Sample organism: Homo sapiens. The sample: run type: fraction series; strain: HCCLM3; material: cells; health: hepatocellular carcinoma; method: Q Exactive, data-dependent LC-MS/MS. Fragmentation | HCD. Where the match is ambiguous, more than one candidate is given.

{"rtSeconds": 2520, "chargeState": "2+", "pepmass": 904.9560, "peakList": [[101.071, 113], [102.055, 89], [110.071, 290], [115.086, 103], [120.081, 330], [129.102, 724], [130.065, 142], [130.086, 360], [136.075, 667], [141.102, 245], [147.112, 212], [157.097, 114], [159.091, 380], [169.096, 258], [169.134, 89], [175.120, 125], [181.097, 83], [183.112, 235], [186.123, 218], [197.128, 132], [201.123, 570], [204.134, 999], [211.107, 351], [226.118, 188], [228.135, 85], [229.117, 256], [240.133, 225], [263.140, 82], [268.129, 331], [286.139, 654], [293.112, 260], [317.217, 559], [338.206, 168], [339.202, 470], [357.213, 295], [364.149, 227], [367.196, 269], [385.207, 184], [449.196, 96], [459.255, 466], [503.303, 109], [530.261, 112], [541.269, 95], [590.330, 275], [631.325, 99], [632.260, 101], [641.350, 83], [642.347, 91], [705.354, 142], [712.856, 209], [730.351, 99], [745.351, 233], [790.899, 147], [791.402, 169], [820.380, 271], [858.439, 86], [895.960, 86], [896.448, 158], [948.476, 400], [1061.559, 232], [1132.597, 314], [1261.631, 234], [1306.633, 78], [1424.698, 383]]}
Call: EVGVYEALKDDSWLKG
ID confidence: 0.99
Not ruled out: nothing close
Modifications: none; Elemental formula: C82H125N19O27; Calculated mass: 1807.8992 Da; Matched intensity: 66%; Backbone bonds with an ion: 12 of 15; Protein: Malate dehydrogenase, cytoplasmic (MDH1, P40925); Organism: Homo sapiens; Observed mass: 1807.897 Da
Interpreted peaks: 102.055 a1, 129.102 internal VG-CO, 136.075 immonium Y, 157.097 internal VG, 159.091 immonium W, 186.123 y2-H2O, 201.123 a2, 204.134 y2, 211.107 b2-H2O, 229.117 b2, 263.140 internal VY, 268.129 b3-H2O, 286.139 b3, 293.112 internal YE, 317.217 y3, 357.213 a4, 364.149 internal YEA, 367.196 b4-H2O, 385.207 b4, 530.261 b5-H2O, 590.330 y5, 631.325 y11++, 705.354 y6, 712.856 y12++, 790.899 y14++, 791.402 y14++ iso1, 820.380 y7, 858.439 b15-H2O++, 896.448 prec-NH3++, 948.476 y8, 1061.559 y9, 1132.597 y10, 1261.631 y11, 1424.698 y12